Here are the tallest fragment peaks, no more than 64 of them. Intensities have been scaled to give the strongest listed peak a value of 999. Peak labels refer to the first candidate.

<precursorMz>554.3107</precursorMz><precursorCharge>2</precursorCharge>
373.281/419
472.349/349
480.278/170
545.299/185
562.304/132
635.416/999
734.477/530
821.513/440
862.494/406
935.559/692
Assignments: 373.281 = y_3 +LIK, 472.349 = y_4 +V, 635.416 = y_5 +Y, 734.477 = y_6 +V, 821.513 = y_7 +S, 935.559 = y_9 +GG, 545.299 = p-H2O++
Likeliest peptide: GDGGSVYVLIK
Estimated confidence: 0.99
Modifications: none; Molecular formula: C50H82N12O16; Precursor error: +8.7 ppm; Explained intensity: 84%; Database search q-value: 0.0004; Precursor neutral mass: 1106.607 Da

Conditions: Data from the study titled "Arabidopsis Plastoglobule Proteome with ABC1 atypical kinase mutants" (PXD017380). Species sampled: Arabidopsis thaliana. Sample details: strain: Col-0; time: 2.5 weeks growth; medium: soil, 16 hour photoperiod. The proteins underwent trypsin digestion. Spectra from Q Exactive.